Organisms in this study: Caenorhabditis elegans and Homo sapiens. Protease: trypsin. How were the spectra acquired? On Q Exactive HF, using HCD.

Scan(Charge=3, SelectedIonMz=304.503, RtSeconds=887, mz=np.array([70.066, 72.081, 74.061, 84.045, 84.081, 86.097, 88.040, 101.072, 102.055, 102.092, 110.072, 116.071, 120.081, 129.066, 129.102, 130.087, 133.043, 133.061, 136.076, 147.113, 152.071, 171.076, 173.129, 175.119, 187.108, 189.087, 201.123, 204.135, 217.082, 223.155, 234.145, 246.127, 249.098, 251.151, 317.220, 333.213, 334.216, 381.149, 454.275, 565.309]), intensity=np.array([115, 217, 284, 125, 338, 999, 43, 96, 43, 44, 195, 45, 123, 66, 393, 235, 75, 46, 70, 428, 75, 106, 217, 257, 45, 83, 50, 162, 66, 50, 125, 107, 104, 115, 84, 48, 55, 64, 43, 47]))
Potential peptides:
1) LTDQHLGK (99%)
Backbone bonds with an ion: 4 of 7
Protein match: Myosin-1 (myo-1, P02567)
Position in protein: 551-558
Taxon: Caenorhabditis elegans
Stretches of unproven order: L1-Q4
Assignments: 147.11 = y1 | 74.06 = y1(2+) | 204.14 = y2 | 317.22 = y3 | 454.28 = y4 | 129.10 = y1-18 | 130.09 = y1-17 | 187.11 = y2-17 | 565.31 = y5-17 | 189.09 = internal-TD-28 | 217.08 = internal-TD | 223.16 = internal-HL-28 | 251.15 = internal-HL | 84.05 = imm Q-17 | 84.08 = imm K-17 | 86.10 = imm L/I | 88.04 = imm D | 101.07 = imm Q | 110.07 = imm H